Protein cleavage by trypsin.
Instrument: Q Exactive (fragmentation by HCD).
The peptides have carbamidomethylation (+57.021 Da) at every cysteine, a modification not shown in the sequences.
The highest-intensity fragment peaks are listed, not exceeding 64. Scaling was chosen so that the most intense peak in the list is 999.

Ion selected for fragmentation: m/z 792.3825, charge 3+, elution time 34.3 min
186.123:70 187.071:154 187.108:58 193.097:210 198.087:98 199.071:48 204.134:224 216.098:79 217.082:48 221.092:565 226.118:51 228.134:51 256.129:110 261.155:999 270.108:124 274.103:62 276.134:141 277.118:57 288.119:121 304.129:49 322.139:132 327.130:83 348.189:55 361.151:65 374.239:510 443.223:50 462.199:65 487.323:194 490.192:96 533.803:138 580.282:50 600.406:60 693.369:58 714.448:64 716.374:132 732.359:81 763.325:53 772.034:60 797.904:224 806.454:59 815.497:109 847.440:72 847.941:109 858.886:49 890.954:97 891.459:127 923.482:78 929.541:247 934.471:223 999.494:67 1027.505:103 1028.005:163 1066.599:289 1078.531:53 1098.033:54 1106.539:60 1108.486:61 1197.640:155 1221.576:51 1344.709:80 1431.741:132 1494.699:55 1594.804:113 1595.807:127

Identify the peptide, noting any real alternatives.
YGTGESSVYSFMHNTNLLIGGK - 99%

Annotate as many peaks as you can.
* 186.123 = y2-H2O
* 187.071 = int GE
* 187.108 = y2-NH3
* 193.097 = a2
* 198.087 = int NT-H2O
* 199.071 = int ES-H2O
* 204.134 = y2
* 216.098 = int NT
* 217.082 = int ES
* 221.092 = b2
* 228.134 = int NL
* 261.155 = y3
* 270.108 = int TGE-H2O
* 274.103 = int GES
* 288.119 = int TGE
* 304.129 = b3-H2O
* 322.139 = b3
* 361.151 = b4-H2O
* 374.239 = y4
* 443.223 = int NTNL
* 487.323 = y5
* 490.192 = b5-H2O
* 533.803 = y10(2+)
* 600.406 = y6
* 714.448 = y7
* 716.374 = y13(2+)
* 763.325 = b8-H2O
* 797.904 = y14(2+)
* 815.497 = y8
* 847.440 = y15(2+)
* 847.941 = y15(2+) M+1
* 890.954 = y16(2+)
* 891.459 = y16(2+) M+1
* 929.541 = y9
* 934.471 = y17(2+)
* 1027.505 = y19(2+)
* 1028.005 = y19(2+) M+1
* 1066.599 = y10
* 1098.033 = y21-NH3(2+)
* 1106.539 = y21(2+)
* 1197.640 = y11
* 1344.709 = y12
* 1431.741 = y13
* 1594.804 = y14
* 1595.807 = y14 M+1

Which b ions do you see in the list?
b2 and b3.